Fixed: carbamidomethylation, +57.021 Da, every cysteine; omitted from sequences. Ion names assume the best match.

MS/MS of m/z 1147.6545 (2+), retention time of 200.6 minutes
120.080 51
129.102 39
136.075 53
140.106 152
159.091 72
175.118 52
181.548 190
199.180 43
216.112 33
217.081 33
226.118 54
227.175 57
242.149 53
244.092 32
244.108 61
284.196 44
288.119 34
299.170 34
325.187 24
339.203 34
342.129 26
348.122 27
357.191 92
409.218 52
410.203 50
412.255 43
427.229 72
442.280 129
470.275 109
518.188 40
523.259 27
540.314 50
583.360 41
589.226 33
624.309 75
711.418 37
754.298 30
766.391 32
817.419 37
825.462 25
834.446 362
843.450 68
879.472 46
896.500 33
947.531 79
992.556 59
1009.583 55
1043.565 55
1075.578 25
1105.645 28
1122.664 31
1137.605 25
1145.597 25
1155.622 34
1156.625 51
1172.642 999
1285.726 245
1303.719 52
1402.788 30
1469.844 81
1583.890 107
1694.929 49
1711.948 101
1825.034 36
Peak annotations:
  175.12 y1
  409.22 y3
  523.26 y4
  624.31 y5
  834.45 y7
  947.53 y8
  1075.58 y9
  1172.64 y10
  1285.73 y11
  1469.84 y12
  1583.89 y13
  1711.95 y14
  1825.03 y15
  227.18 b2
  284.20 b3
  470.28 b4
  583.36 b5
  711.42 b6
  825.46 b7
  1009.58 b8
  1122.66 b9
  817.42 y7-NH3
  1155.62 y10-NH3
  1694.93 y14-NH3
  992.56 b8-NH3
  1105.65 b9-NH3
  199.18 a2
  442.28 a4
  216.11 int(GW-CO)
  226.12 int(PQ)
  242.15 int(IQ)
  244.11 int(GW)
  299.17 int(NK[Propionyl])
  339.20 int(LPQ)
  357.19 int(LGW)
  412.26 int(NK[Propionyl]L)
  427.23 int(QNK[Propionyl])
  540.31 int(IQNK[Propionyl])
  120.08 F immonium
  159.09 W immonium
Best hit: LLGWIQNK[Propionyl]LPQLPITNFSR
Conf.: very likely, 90%
Mods: propionylation on K8; Calculated monoisotopic mass: 2293.2947 Da; Precursor error: -0.1 ppm; Matched intensity: 76%; Bond coverage: 15 of 18; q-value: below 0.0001; From protein: Filamin-A (FLNA, P21333); Protein positions: 172-190; Species: Homo sapiens

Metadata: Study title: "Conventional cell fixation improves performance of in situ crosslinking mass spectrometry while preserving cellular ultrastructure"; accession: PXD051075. Species in the dataset: Escherichia coli and Homo sapiens. The sample: strain: A549; material: cells; treatment: 4% formaldehyde fixation; dose: 1 mM labeling reagent; time: 30 min labeling; medium: Ham's F-12K with 10% FBS. Protease used: trypsin. Fragmentation was carried out by HCD, with Orbitrap Eclipse as the instrument.